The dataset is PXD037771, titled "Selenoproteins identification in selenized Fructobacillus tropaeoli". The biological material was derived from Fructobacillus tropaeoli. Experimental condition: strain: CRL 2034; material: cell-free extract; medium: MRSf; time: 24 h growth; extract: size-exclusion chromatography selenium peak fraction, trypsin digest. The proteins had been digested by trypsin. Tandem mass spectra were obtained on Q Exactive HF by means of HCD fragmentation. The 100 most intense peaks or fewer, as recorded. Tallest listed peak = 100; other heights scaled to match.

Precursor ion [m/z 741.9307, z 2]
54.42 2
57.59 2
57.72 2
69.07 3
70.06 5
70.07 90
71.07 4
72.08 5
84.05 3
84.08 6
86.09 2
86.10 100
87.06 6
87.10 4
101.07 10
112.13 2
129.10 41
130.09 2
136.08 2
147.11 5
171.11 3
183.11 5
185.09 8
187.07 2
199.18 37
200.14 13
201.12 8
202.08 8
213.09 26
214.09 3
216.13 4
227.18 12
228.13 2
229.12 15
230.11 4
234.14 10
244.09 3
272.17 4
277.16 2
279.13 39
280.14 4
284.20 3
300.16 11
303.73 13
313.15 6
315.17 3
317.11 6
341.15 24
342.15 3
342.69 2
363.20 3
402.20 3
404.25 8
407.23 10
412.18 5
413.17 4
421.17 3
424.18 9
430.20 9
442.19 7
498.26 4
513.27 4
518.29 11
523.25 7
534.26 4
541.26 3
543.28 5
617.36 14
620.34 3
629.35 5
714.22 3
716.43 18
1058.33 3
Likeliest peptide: LLPDQTVVVNGLSK
Probability correct: 99%
Lower-ranked matches: -
Calculated mass: 1481.8453 Da
Mass error: +1.0 ppm
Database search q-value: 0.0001
Order not shown by the fragments: P3-V7, G11-L12
Peak labels: 147.11 (y1), 234.14 (y2), 404.25 (y4), 518.29 (y5), 617.36 (y6), 716.43 (y7), 227.18 (b2), 129.10 (y1-H2O), 130.09 (y1-NH3), 216.13 (y2-H2O), 199.18 (a2), 171.11 (GL internal), 183.11 (TV-H2O internal), 185.09 (PD-CO internal), 201.12 (TV internal), 213.09 (PD internal), 230.11 (QT internal), 244.09 (DQ internal), 341.15 (PDQ internal), 442.19 (PDQT internal), 70.07 (imm P), 72.08 (imm V), 84.05 (imm Q-NH3), 84.08 (imm K-NH3), 86.10 (imm L/I), 87.06 (imm N), 101.07 (imm Q), 71.07 (imm P 13C), 87.10 (imm L/I 13C), 214.09 (PD internal 13C), 342.15 (PDQ internal 13C)